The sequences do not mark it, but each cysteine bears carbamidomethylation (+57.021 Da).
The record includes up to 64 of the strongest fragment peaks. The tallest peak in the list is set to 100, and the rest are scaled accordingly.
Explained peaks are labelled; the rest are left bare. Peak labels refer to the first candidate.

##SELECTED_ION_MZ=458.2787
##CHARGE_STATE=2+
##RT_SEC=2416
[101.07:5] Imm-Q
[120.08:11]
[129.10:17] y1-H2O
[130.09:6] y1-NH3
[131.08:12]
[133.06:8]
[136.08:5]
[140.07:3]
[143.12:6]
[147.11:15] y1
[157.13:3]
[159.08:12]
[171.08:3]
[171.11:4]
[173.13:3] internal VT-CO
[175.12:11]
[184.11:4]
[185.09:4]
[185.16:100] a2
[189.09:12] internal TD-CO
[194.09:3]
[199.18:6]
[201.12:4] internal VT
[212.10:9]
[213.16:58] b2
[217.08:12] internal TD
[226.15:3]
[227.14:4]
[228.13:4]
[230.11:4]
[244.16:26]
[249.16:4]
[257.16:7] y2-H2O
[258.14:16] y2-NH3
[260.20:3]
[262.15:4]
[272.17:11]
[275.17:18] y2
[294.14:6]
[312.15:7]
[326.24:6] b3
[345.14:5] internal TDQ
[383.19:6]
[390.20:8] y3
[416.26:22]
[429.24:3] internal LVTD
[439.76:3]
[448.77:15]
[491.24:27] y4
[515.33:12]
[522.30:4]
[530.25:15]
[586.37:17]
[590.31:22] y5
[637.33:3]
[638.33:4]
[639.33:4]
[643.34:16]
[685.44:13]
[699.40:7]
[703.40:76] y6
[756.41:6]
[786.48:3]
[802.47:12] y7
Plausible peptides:
  IVLVTDQK (confident, 99%)
Mods: none | Theoretical neutral mass: 914.5437 Da | Share of listed intensity explained: 57% | Precursor neutral mass: 914.543 Da | Order not fixed by the main ion series: none

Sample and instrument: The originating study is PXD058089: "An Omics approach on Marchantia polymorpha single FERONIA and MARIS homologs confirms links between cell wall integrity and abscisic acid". Species of origin: Marchantia polymorpha. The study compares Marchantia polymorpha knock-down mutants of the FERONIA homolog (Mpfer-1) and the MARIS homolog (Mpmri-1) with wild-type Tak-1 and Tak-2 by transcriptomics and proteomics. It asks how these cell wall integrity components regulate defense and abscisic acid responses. The sample: run type: fraction series; material: thallus with rhizoids; pooled conditions: Tak-1, Tak-2, Mpfer-1, Mpmri-1; extract: strong cation exchange fractionation; fraction: SCX fraction 5. Digestion protease: trypsin. MS/MS on Q Exactive Plus, fragmentation by HCD.